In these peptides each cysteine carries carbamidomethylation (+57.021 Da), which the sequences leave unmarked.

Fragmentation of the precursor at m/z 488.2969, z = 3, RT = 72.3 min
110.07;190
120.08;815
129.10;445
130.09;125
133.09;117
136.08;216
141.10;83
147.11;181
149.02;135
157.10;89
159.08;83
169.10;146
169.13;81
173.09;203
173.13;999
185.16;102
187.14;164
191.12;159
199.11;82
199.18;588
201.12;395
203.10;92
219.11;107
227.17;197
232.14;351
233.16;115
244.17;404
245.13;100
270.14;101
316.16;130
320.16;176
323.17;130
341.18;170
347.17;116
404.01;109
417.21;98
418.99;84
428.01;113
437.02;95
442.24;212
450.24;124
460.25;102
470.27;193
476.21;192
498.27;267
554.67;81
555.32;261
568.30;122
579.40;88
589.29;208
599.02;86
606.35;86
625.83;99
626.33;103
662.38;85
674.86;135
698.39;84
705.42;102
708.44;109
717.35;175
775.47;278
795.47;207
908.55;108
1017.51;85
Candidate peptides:
* VIRPLESLLTGHK | 90%
Modifications: none
Molecular formula: C66H115N19O18
Monoisotopic mass: 1461.8667 Da
Error: +1.4 ppm
Backbone bonds with an ion: 6 of 12
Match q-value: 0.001
Species: Phaffia rhodozyma
Measured neutral mass: 1461.869 Da
Ion assignments:
immonium H 110.07
y1-18 129.10
y1-17 130.09
y1 147.11
a2 185.16
y4 442.24
y5 555.32
b5 579.40
b6 708.44
b7 795.47
b8 908.55

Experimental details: Sample organism: Phaffia rhodozyma. Recorded for this sample: strain: CBS 6938; material: cells; time: 12 h culture; extract: K-ε-GG ubiquitin remnant peptide enrichment. The protease used was trypsin. Instrument and fragmentation method: Q Exactive HF-X, HCD.